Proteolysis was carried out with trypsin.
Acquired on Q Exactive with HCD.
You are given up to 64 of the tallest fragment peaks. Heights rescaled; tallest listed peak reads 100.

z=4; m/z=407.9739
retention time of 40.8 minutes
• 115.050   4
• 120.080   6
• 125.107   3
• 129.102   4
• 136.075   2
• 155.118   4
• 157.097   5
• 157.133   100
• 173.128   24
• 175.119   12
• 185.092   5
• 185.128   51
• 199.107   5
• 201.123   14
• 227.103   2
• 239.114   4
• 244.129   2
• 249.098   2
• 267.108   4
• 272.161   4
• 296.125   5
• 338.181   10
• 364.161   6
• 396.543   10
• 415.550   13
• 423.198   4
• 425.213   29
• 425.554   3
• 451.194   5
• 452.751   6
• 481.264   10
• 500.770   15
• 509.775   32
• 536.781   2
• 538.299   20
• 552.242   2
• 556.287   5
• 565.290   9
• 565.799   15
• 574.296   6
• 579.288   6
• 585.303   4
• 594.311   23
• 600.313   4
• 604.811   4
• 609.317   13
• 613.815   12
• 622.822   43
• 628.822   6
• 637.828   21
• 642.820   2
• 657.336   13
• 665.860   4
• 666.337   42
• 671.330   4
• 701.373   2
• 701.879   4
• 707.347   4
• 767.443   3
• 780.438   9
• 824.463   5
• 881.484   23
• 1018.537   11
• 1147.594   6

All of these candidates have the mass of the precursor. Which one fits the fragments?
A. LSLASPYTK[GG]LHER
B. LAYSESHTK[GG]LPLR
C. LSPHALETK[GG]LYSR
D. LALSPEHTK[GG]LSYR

It's D: LALSPEHTK[GG]LSYR. How many b and y ions does each candidate match? 5 for A, 4 for B, 6 for C and 14 for D.

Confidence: 99%
What each peak is:
- 136.075: imm(Y)
- 157.097: SP-CO internal
- 157.133: a2
- 173.128: LS-CO internal
- 175.119: y1
- 185.092: SP internal
- 185.128: b2
- 199.107: PE-CO internal
- 201.123: LS internal
- 227.103: PE internal
- 239.114: HT internal
- 249.098: EH-H2O internal
- 267.108: EH internal
- 272.161: ALS internal
- 338.181: y2
- 364.161: PEH internal
- 415.550: y9+++
- 425.213: y3
- 451.194: SPEH internal
- 500.770: y7-H2O++
- 509.775: y7++
- 538.299: y4
- 565.290: y8-H2O++
- 574.296: y8++
- 613.815: y9-H2O++
- 622.822: y9++
- 657.336: y10-H2O++
- 666.337: y10++
- 707.347: PEHTK[GG] internal
- 780.438: y5
- 881.484: y6
- 1018.537: y7
- 1147.594: y8